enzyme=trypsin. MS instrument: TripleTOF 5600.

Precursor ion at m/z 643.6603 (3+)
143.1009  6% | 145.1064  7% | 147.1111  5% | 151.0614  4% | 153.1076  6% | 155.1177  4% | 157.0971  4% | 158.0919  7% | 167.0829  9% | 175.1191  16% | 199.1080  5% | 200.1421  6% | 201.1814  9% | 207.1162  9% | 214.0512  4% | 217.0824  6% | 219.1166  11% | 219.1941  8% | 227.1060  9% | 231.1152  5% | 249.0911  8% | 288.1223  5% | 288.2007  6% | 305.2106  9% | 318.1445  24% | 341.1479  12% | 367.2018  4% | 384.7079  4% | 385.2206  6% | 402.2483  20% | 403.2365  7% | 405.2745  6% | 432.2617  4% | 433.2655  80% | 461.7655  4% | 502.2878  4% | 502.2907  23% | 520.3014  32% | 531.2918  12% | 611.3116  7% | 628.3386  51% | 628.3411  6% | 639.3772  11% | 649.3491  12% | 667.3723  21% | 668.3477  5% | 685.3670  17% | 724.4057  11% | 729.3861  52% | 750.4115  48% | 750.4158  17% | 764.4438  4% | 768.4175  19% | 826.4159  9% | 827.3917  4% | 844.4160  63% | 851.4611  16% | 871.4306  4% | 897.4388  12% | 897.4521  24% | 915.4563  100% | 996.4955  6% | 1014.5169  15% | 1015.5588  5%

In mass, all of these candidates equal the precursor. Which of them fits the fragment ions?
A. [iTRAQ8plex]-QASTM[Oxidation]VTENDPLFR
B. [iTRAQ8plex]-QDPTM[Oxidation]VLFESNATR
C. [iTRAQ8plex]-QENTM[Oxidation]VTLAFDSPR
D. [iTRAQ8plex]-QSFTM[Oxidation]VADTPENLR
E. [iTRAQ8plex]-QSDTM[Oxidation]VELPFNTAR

(D)

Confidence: confident
Ions assigned: 158.0919 (y1-NH3+) | 175.1191 (y1+) | 199.1080 (int(TP)) | 217.0824 (int(DT)) | 249.0911 (int(TM[Oxidation])) | 288.2007 (y2+) | 305.2106 (whole tag) | 341.1479 (int(PEN)) | 385.2206 (y3-NH3+) | 402.2483 (y3+) | 405.2745 (a1+) | 433.2655 (b1+) | 502.2907 (b2-H2O+) | 520.3014 (b2+) | 531.2918 (y4+) | 611.3116 (y5-NH3+) | 628.3411 (y5+) | 639.3772 (a3+) | 649.3491 (b3-H2O+) | 667.3723 (b3+) | 729.3861 (y6+) | 750.4115 (b4-H2O+) | 768.4175 (b4+) | 826.4159 (y7-H2O+) | 827.3917 (y7-NH3+) | 844.4160 (y7+) | 851.4611 (b5-CH4SO+) | 897.4388 (b5-H2O+) | 915.4563 (b5+) | 996.4955 (b6-H2O+) | 1014.5169 (b6+)